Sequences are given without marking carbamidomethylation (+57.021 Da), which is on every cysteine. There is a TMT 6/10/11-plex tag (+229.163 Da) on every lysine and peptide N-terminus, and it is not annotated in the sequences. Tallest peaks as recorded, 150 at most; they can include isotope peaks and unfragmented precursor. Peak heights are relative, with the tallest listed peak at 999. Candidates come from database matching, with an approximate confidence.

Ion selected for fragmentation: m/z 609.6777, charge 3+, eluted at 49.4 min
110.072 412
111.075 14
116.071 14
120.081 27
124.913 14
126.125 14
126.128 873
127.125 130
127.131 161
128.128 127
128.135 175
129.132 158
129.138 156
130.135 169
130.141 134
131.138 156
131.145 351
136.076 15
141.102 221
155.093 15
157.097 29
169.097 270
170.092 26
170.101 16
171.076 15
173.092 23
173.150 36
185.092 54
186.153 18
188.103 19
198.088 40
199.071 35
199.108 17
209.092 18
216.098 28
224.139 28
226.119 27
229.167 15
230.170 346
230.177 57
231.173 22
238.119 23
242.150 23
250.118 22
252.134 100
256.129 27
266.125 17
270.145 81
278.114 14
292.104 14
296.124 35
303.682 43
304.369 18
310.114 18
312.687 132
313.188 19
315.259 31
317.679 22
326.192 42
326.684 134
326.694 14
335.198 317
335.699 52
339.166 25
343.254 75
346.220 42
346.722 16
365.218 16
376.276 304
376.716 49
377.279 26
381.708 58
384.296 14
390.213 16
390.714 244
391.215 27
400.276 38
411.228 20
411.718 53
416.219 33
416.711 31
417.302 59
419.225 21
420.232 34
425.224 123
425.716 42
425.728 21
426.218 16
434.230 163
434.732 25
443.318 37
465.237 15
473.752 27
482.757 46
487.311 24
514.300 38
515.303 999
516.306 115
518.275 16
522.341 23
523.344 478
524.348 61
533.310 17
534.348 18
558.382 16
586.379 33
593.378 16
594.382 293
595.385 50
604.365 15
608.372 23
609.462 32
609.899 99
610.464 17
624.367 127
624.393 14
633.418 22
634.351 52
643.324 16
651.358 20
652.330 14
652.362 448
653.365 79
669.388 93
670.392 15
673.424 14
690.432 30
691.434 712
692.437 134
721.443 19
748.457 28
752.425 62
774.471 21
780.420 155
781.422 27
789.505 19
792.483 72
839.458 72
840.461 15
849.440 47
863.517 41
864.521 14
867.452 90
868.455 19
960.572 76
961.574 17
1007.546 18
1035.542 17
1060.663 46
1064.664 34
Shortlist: {"LGDHQSPATPAFK": 0.99}
Mods: only the fixed ones
Formula: C77[13C]8H133N19[15N]2O23
Calculated monoisotopic mass: 1826.0092 Da
From protein: Gem-associated protein 5 (GEMIN5, Q8TEQ6)
Residues: 1262-1274
Species: Homo sapiens
Measured neutral mass: 1826.011 Da
Residues whose order the peaks leave open: none
Marked peaks:
imm. H 110.072
imm. H isotope 111.075
imm. F 120.081
reporter 126.125
reporter 126.128
reporter 127.125
reporter 127.131
reporter 128.128
reporter 128.135
reporter 129.132
reporter 129.138
reporter 130.135
reporter 130.141
reporter 131.138
reporter 131.145
int. PA-CO 141.102
int. SP-CO 157.097
int. PA 169.097
int. PA isotope 170.101
int. AT 173.092
int. SP 185.092
int. QS-CO 188.103
int. QS-H2O 198.088
int. TP 199.108
int. QS 216.098
intact tag 230.170
intact tag isotope 231.173
int. SPA-H2O 238.119
int. PAT-H2O 252.134
int. SPA 256.129
int. HQ 266.125
int. PAT 270.145
int. GDH 310.114
a(1) 315.259
b(4)-H2O 2+ 317.679
b(4) 2+ 326.684
b(1) 343.254
y(4) 2+ 346.220
y(4) 2+ isotope 346.722
y(1) 376.276
y(1) isotope 377.279
b(5)-H2O 2+ 381.708
b(5) 2+ 390.714
b(5) 2+ isotope 391.215
b(2) 400.276
b(6)-H2O 2+ 425.224
b(6)-NH3 2+ 425.716
b(6)-H2O 2+ isotope 425.728
b(6)-NH3 2+ isotope 426.218
b(6) 2+ 434.230
b(6) 2+ isotope 434.732
b(7)-H2O 2+ 473.752
b(7) 2+ 482.757
a(3) 487.311
b(3) 515.303
b(3) isotope 516.306
b(8) 2+ 518.275
y(2) 523.344
y(2) isotope 524.348
y(3) 594.382
y(3) isotope 595.385
a(4) 624.367
b(4)-H2O 634.351
b(4) 652.362
b(4) isotope 653.365
y(4)-H2O 673.424
y(4) 691.434
y(4) isotope 692.437
a(5) 752.425
y(5)-H2O 774.471
b(5) 780.420
b(5) isotope 781.422
y(5) 792.483
a(6) 839.458
a(6) isotope 840.461
b(6)-H2O 849.440
y(6) 863.517
y(6) isotope 864.521
b(6) 867.452
b(6) isotope 868.455
y(7) 960.572
y(7) isotope 961.574
a(8) 1007.546
b(8) 1035.542

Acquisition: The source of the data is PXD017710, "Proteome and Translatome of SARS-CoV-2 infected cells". In terms of species, the sample is from Homo sapiens. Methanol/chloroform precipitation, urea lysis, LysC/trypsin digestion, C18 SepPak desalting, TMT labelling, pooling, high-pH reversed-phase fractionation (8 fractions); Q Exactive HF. Sample details: run type: fraction series; material: cells; fraction: 7. The proteins were cleaved with trypsin. Setup: Q Exactive HF, HCD.